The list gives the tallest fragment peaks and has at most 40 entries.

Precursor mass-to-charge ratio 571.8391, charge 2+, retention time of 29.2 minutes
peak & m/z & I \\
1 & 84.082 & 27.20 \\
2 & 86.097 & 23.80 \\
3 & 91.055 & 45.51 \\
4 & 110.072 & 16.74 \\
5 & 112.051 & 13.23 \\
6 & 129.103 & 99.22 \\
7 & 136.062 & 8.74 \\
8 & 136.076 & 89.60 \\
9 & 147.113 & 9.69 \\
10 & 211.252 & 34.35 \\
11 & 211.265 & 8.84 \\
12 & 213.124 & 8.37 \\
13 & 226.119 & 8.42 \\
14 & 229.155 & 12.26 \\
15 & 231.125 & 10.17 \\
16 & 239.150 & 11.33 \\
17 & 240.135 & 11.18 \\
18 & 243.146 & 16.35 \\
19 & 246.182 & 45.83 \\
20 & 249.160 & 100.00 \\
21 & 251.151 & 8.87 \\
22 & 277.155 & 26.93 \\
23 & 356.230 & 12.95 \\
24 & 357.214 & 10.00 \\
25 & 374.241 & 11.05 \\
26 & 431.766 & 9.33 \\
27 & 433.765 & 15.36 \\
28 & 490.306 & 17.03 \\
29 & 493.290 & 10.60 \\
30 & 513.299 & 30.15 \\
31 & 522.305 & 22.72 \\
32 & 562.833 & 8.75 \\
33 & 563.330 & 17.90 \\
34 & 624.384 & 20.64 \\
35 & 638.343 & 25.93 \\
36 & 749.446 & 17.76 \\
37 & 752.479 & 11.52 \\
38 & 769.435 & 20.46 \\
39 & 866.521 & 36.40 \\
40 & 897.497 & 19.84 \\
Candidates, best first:
- YLNKHIQKV [0.99]
Modified residues: none; Elemental formula: C53H87N15O13; Theoretical neutral mass: 1141.6608 Da; Backbone bonds with an ion: 7 of 8; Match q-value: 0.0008; From protein: POZ-, AT hook-, and zinc finger-containing protein 1 (PATZ1, Q9HBE1); Location: 619-627; Taxon: Homo sapiens; Neutral mass: 1141.664 Da
Fragment ions:
246.182 → y2+
374.241 → y3+
624.384 → y5+
752.479 → y6+
866.521 → y7+
433.765 → y7++
490.306 → y8++
277.155 → b2+
769.435 → b6+
897.497 → b7+
513.299 → b8++
229.155 → y2-NH3+
356.230 → y3-H2O+
357.214 → y3-NH3+
638.343 → b5-H2O+
249.160 → a2+
562.833 → prec-H2O++
563.330 → prec-NH3++
243.146 → int. NK
251.151 → int. HI
493.290 → int. LNKH
84.082 → imm. K-NH3
86.097 → imm. L/I
110.072 → imm. H
136.076 → imm. Y

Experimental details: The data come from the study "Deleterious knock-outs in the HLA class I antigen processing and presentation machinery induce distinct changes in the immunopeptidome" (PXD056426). Organism(s): Homo sapiens. Sample details: strain: HAP1; material: cultured cells; extract: HLA class I immunopeptides (W6/32 immunoprecipitation). Take into account that no protease digestion was applied to these peptides. Acquired on Q Exactive HF with HCD.